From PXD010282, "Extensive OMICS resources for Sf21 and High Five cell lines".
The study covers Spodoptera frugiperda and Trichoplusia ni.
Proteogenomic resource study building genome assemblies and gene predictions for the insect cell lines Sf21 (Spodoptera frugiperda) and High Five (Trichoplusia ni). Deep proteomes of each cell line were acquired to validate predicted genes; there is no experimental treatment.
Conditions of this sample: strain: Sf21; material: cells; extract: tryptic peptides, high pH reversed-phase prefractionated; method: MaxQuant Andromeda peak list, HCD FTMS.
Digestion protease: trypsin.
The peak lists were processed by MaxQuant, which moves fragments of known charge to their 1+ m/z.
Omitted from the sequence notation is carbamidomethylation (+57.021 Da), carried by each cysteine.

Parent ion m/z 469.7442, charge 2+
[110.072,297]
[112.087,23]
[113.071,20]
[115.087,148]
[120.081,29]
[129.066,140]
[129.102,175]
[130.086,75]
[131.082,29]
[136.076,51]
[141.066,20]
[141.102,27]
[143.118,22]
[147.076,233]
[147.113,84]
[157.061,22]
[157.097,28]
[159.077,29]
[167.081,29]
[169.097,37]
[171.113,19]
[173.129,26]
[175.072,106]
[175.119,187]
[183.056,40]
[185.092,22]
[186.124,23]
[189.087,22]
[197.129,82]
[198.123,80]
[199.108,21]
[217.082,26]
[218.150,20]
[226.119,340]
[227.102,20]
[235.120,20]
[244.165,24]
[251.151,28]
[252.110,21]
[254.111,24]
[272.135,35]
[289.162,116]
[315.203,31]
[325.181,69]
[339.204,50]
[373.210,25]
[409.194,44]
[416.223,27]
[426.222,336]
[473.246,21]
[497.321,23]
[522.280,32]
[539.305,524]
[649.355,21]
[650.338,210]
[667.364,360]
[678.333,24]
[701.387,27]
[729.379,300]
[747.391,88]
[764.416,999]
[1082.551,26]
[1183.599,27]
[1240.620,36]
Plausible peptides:
1) SSPQLHNR | firm
Mods: none
Calculated monoisotopic mass: 937.4730 Da
Precursor mass error: +0.9 ppm
Matched intensity: 66%
Bonds covered: 6 of 7
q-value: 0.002
Peptide ends: one end was not made by the enzyme
Interpreted peaks: 110.07 immonium H, 112.09 immonium R-NH3, 147.08 a2, 157.06 b2-H2O, 157.10 int SP-CO, 167.08 int SP-H2O, 175.07 b2, 175.12 y1, 185.09 int SP, 198.12 int PQ-CO, 226.12 int PQ, 251.15 int LH, 252.11 int HN, 254.11 b3-H2O, 272.14 y2-NH3, 289.16 y2, 339.20 int PQL, 409.19 y3-NH3, 426.22 y3, 522.28 y4-NH3, 539.31 y4, 667.36 y5, 747.39 y6-NH3, 764.42 y6